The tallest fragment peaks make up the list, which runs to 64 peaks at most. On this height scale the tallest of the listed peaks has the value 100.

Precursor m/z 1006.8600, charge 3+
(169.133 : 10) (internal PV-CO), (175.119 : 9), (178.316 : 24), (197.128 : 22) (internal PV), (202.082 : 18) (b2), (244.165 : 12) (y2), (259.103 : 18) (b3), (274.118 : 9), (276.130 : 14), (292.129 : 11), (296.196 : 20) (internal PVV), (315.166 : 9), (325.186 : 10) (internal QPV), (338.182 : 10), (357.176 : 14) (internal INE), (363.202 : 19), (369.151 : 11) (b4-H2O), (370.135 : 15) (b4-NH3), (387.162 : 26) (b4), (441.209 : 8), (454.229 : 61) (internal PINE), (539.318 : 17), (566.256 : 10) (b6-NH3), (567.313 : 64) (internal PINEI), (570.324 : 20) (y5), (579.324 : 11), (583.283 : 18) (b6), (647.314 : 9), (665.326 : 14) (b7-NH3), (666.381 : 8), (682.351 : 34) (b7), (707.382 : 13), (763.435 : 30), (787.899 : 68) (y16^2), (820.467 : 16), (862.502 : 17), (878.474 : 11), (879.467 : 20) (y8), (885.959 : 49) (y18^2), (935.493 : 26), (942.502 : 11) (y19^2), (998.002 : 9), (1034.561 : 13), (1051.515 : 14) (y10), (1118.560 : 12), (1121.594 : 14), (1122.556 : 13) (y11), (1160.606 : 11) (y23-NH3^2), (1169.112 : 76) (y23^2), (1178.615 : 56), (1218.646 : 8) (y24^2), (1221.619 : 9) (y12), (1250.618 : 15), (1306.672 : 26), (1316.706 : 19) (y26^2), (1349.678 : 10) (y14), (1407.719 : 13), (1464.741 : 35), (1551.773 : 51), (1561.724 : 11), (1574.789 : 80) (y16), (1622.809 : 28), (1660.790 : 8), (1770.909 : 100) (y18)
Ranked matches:
1) SNGQPVVPINEIPVPQGAVAGDHTAPTQPK - confident
Modified residues: none
Calculated mass: 3017.5570 Da
Backbone bonds with an ion: 15 of 29
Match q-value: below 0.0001
Precursor neutral mass: 3017.558 Da
Stretches of unproven order: S1-N2, P5-V6, P8-E11, P13-V14, P15-Q16, G17-A18, G21-D22, H23-A25, P26-Q28, P29-K30
Looks chimeric with: FSGVASGTQGSVDLQQLYR [z=2] - 175.119 (y1); 292.129 (b3); 338.182 (y2); 579.324 (y4); 707.382 (y5); 820.467 (y6); 935.493 (y7); 1034.561 (y8); 1121.594 (y9); 1178.615 (y10); 1306.672 (y11); 1407.719 (y12); 1464.741 (y13); 1551.773 (y14); 1622.809 (y15)

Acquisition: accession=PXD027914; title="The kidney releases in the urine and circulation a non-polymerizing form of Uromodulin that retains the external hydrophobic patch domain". Experimental condition: organism: Homo sapiens; method: Orbitrap Fusion Lumos, trypsin digest, EThcD. Proteolysis: trypsin. Fragmentation = HCD.